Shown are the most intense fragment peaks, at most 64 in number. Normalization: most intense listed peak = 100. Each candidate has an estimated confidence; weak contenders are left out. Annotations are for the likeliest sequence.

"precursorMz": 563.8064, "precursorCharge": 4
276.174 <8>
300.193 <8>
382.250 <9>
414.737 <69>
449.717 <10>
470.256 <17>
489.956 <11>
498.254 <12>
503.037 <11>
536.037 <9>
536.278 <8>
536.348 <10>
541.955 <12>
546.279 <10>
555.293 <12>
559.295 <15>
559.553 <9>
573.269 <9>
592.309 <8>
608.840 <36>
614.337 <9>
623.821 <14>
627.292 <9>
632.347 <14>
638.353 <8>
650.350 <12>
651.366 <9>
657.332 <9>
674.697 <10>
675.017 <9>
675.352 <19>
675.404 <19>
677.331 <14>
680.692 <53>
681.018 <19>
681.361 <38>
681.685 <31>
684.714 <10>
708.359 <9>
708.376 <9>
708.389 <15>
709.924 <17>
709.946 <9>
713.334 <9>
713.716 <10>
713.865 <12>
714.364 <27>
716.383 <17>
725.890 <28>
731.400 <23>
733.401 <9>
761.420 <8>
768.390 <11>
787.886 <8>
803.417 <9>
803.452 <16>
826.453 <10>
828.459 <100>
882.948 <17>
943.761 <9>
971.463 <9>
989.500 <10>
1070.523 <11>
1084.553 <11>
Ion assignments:
731.400,y(6)
828.459,y(7)
414.737,y(7)(2+)
608.840,y(10)(2+)
725.890,y(12)(2+)
882.948,y(15)(2+)
680.692,y(17)(3+)
713.716,y(18)(3+)
592.309,b(10)(2+)
761.420,b(13)(2+)
650.350,b(17)(3+)
714.364,y(6)-17
470.256,y(8)-17(2+)
559.295,precursor-18(4+)
559.553,precursor-17(4+)
276.174,FK internal
Proposed sequence: LVFKGEQSFFLQPGEKLER 99%
Modifications: none
Error: -1.6 ppm
Protein: Major vault protein (MVP, Q3SYU9)
Position in protein: 300-318
Species: Bos taurus
Observed mass: 2251.196 Da

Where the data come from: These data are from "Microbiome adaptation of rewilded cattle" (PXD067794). Source organism: Bos taurus. The study examines the gut microbiome of a herd of rewilded cattle foraging on forest plants, grasses and seaweeds, using metagenomics, metaproteomics and plant DNA sequencing. Faecal samples from one collection period were analysed by metaproteomics to see which forages are digested and how microbial functions look. Microbial cells washed off faeces with tert-butanol/Tween buffer, bead-beaten in SDS lysis buffer, cleaned by SDS-PAGE, in-gel trypsin digestion; nano-LC-MS/MS on a timsTOF Pro. Conditions of this sample: material: feces; setting: rewilded free-ranging herd, forest and coastal foraging; extract: microbial cell protein, in-gel tryptic digest. Protease for the digest: trypsin. What were the spectra measured on? timsTOF Pro.